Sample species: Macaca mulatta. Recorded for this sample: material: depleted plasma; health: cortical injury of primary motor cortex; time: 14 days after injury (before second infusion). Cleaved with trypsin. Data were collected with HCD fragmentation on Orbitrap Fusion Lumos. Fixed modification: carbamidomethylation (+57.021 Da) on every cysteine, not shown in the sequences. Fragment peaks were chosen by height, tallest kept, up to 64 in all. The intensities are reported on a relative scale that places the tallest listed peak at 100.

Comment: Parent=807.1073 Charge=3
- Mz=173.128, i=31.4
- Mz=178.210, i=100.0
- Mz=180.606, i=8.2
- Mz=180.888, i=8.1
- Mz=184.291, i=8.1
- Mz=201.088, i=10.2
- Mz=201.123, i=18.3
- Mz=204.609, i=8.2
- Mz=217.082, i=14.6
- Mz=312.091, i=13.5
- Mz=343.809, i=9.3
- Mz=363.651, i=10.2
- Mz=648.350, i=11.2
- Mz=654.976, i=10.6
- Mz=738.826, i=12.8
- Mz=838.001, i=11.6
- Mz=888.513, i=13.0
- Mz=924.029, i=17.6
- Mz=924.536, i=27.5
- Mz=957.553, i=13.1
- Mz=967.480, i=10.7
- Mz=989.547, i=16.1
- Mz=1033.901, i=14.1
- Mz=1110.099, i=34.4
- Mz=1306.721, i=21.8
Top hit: VTGDAEATVGLVAVDKAVYVLNSK
P(correct): 60%
Other possibilities: none of these (40%)
Fragment matches:
  173.128 a2
  201.123 b2
  838.001 y16++
  888.513 y17++
  924.029 y18++
  924.536 y18++ 13C
  1110.099 y22++
  1306.721 y12